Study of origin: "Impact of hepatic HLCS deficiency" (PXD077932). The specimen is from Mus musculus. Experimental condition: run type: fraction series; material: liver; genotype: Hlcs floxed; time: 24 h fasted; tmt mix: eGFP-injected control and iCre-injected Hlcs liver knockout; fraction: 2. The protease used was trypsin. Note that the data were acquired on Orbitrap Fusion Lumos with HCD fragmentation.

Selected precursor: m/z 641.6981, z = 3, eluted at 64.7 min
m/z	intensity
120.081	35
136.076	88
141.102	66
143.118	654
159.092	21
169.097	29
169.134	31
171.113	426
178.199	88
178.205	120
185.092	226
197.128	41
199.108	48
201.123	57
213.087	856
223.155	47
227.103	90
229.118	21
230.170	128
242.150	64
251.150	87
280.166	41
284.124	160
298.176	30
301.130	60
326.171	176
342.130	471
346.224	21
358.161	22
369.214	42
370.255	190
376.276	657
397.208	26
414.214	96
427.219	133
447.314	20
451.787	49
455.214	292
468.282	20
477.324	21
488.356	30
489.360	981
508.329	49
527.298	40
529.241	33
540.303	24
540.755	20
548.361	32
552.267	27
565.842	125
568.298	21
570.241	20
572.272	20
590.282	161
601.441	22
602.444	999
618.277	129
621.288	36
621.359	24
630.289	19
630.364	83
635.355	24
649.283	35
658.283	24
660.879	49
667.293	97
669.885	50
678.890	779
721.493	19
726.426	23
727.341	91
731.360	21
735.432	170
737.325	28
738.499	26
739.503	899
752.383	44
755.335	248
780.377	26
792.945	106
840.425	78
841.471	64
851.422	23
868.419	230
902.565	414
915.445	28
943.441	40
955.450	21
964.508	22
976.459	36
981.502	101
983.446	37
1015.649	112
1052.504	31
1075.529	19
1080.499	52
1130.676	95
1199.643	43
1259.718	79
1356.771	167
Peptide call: GLAPDLPEDLYHLIK[TMT6plex] [99%]
Modified residues: a TMT 6/10/11-plex tag on K15
Elemental formula: C87[13C]4H144N19[15N]O25
Calculated monoisotopic mass: 1922.0716 Da
Cleavages seen: 13 of 14
Source protein: Small ribosomal subunit protein uS15 (Rps13, P62301)
Organism: Mus musculus
Observed mass: 1922.072 Da
Residues the ladder does not order: G1-L2
Peak labels: {"y1": 376.276, "y2": 489.360, "y3": 602.444, "y4": 739.503, "y4²⁺": 370.255, "y5": 902.565, "y5²⁺": 451.787, "y6": 1015.649, "y6²⁺": 508.329, "y7": 1130.676, "y7²⁺": 565.842, "y8": 1259.718, "y8²⁺": 630.364, "y9": 1356.771, "y9²⁺": 678.890, "y10²⁺": 735.432, "y11²⁺": 792.945, "y12²⁺": 841.471, "b2": 171.113, "b3": 242.150, "y4-H2O": 721.493, "y8-H2O²⁺": 621.359, "y9-H2O²⁺": 669.885, "y10-H2O²⁺": 726.426, "a2": 143.118, "internal-AP-CO": 141.102, "internal-AP": 169.097, "internal-PD-CO": 185.092, "internal-PE-CO": 199.108, "internal-DL-CO": 201.123, "internal-PD": 213.087, "internal-HL-CO": 223.155, "internal-PE": 227.103, "internal-DL": 229.118, "internal-HL": 251.150, "internal-APD": 284.124, "internal-YH": 301.130, "internal-PDL": 326.171, "internal-PED": 342.130, "internal-EDL": 358.161, "internal-LAPD": 397.208, "internal-LYH": 414.214, "internal-DLPE": 455.214, "internal-LYHL": 527.298, "internal-DLYH": 529.241, "internal-PDLPE": 552.267, "internal-PEDLY": 618.277, "internal-PDLPED": 667.293, "internal-PEDLYH": 755.335, "immonium Y": 136.076, "intact tag": 230.170}